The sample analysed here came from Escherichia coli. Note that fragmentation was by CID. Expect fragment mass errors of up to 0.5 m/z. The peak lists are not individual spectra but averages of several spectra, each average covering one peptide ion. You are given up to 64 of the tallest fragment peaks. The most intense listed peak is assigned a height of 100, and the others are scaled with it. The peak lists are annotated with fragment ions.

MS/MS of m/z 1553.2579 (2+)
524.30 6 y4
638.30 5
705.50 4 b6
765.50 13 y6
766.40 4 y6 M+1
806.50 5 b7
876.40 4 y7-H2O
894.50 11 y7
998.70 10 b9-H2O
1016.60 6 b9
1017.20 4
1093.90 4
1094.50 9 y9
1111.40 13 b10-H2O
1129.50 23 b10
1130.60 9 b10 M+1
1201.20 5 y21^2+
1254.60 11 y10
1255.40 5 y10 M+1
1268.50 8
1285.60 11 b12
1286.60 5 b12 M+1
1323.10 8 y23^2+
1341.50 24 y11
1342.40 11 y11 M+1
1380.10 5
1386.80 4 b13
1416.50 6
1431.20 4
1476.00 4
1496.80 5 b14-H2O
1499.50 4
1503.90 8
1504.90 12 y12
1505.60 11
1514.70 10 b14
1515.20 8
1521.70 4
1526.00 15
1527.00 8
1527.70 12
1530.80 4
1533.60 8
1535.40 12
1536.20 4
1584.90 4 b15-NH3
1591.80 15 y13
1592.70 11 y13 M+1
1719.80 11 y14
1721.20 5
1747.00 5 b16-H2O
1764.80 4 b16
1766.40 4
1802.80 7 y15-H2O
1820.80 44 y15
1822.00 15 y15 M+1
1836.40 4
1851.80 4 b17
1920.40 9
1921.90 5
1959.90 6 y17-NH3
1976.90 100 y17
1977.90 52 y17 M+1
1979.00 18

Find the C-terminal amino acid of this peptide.
Arginine (R).

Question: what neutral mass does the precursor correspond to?
A neutral mass of 3104.501 Da follows from (m/z − 1.00728) × 2.

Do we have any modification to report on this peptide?
Yes. The peptide carries the following: carbamidomethylation on C18.

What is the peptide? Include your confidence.
FVTLEDTPLIGVTQSYSC(cam)SLEQISDFR
Probability: 99%